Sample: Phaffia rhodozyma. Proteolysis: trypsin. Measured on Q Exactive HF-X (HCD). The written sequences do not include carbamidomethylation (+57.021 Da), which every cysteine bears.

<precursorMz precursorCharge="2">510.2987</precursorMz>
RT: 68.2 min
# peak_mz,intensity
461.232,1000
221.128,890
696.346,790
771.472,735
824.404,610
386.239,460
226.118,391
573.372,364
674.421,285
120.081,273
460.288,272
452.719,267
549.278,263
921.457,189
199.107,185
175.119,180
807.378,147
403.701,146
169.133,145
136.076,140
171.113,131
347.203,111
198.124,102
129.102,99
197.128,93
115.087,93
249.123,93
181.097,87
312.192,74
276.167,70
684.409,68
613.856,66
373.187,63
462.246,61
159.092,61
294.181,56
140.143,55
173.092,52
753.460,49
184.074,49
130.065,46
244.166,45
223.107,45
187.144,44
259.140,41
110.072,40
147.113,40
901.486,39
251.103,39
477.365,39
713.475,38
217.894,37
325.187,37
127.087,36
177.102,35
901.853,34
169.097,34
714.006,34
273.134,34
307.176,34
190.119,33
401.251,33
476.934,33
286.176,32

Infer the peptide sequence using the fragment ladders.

Precursor record: m/z 510.2987 | charge 2+ | neutral mass 1018.583 Da.

y ladder, starting at 19.018 for water plus a proton, read from the C-terminus:
y1 175.119: +156.101 = R
y2 276.167: +101.048 = T
y3 347.203: +71.036 = A
y4 460.288: +113.085 = L/I
y5 573.372: +113.084 = L/I
y6 674.421: +101.049 = T
y7 771.472: +97.051 = P
Between the last y ion and the whole peptide (MH+): 248.12 = a gap (could be F + T, in either order)

These singly charged ions give only part of the sequence: <248.12>PTLLATR. Mass does not tell L from I, so L stands for either.

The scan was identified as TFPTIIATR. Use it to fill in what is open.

TF weighs 248.116, for the gap of 248.12.
Total: 1018.581 Da calculated, 1018.583 Da from the precursor.

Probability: 0.99
Annotated peaks: 175.119 (y1+) | 276.167 (y2+) | 347.203 (y3+) | 460.288 (y4+) | 573.372 (y5+) | 674.421 (y6+) | 771.472 (y7+) | 386.239 (y7++) | 249.123 (b2+) | 259.140 (y2-NH3+) | 753.460 (y7-H2O+) | 221.128 (a2+) | 286.176 (internal IAT) | 294.181 (internal PTI-H2O) | 312.192 (internal PTI) | 120.081 (F immonium)